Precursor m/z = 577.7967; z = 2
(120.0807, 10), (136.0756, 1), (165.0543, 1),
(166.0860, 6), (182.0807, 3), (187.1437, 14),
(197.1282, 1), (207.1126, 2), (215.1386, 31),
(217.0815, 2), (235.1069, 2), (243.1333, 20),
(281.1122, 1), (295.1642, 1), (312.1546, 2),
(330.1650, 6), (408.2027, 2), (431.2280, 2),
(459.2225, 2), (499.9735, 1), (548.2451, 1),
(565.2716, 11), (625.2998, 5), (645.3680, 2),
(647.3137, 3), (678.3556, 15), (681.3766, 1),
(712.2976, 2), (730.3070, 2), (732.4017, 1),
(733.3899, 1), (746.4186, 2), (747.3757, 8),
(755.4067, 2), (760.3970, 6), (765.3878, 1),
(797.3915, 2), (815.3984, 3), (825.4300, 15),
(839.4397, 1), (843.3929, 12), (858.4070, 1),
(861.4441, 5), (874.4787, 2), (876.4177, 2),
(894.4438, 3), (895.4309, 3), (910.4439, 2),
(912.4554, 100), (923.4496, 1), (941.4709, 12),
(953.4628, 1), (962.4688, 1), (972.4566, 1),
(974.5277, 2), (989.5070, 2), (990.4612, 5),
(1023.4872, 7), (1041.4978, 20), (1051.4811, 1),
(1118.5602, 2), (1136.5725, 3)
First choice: LESFIRQDF - 99%
Elemental formula: C53H79N13O16 | Calculated mass: 1153.5768 Da | Share of listed intensity explained: 69% | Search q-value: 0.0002 | Protein: Terminal uridylyltransferase 7 (TUT7, Q5VYS8) | Location: 1029-1037 | Taxon: Homo sapiens | Neutral mass: 1153.579 Da
Fragment matches:
mz,ion
912.4554,y7
215.1386,a2
243.1333,b2
1041.4978,y8
678.3556,y5
825.4300,y6
565.2716,y4
120.0807,imm F
1023.4872,y8-H2O
330.1650,b3
166.0860,y1
895.4309,y7-NH3
894.4438,y7-H2O
989.5070,b8
207.1126,internal SF-CO
874.4787,b7
312.1546,b3-H2O
217.0815,internal ES
746.4186,b6
235.1069,internal SF
459.2225,b4-H2O
548.2451,y4-NH3
281.1122,y2

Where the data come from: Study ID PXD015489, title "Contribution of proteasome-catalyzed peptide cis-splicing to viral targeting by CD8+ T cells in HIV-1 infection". Origin (species): Homo sapiens. The sample: strain: C8166; material: T cell line cells; treatment: HIV-1 IIIB infection; extract: HLA class I-bound peptides (W6/32 immunoprecipitation). The peptides were analyzed without enzymatic digestion. MS used: Orbitrap Fusion Lumos.